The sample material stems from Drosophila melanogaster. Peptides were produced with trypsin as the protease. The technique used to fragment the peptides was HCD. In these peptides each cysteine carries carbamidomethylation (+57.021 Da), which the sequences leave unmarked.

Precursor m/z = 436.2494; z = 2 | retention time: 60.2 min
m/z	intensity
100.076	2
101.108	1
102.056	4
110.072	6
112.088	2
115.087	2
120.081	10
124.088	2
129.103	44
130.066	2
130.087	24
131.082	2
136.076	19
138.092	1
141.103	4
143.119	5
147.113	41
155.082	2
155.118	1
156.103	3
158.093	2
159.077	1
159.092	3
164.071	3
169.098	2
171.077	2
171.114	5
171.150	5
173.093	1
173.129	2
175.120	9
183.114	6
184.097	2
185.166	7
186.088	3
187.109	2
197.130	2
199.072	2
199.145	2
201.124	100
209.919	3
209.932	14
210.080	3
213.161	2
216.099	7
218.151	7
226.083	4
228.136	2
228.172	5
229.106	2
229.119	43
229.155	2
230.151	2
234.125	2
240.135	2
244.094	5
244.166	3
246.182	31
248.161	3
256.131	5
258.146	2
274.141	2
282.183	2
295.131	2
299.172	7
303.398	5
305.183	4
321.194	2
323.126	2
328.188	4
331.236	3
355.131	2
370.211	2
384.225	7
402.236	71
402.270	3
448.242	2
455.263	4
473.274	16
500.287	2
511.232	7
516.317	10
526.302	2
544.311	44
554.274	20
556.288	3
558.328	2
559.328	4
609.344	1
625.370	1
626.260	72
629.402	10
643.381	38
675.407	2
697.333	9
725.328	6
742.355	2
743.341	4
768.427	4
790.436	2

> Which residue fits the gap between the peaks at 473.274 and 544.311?
Observed difference: 71.037. Matching residue: alanine (A). Residue mass: 71.037.

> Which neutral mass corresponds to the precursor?
870.484 Da, found by subtracting 1.00728 from the m/z and multiplying the difference by 2.

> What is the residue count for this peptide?
The peptide is 9 residues long.

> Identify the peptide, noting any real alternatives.
  DLVAAPGTK (99%)

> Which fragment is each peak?
201.124 -> a2, 402.236 -> y4, 544.311 -> y6, 129.103 -> y1-H2O, 229.119 -> b2, 147.113 -> y1, 643.381 -> y7, 130.087 -> y1-NH3, 473.274 -> y5, 384.225 -> y4-H2O, 185.166 -> int LV-CO, 171.114 -> int VA, 143.119 -> int VA-CO, 256.131 -> int PGT, 455.263 -> y5-H2O, 328.188 -> b3, 141.103 -> int AP-CO, 305.183 -> y3, 248.161 -> y2, 131.082 -> int GT-CO, 230.151 -> y2-H2O, 240.135 -> int AAP, 213.161 -> int LV, 169.098 -> int AP, 228.136 -> y5-H2O++, 526.302 -> y6-H2O, 155.082 -> int PG, 159.077 -> int GT, 625.370 -> y7-H2O, 101.108 -> immonium K

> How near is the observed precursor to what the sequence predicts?
The calculated m/z equals 436.2478; accordingly, the error equals +3.6 ppm.

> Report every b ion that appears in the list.
b2 and b3.

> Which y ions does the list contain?
y1, y2, y3, y4, y5, y6 and y7.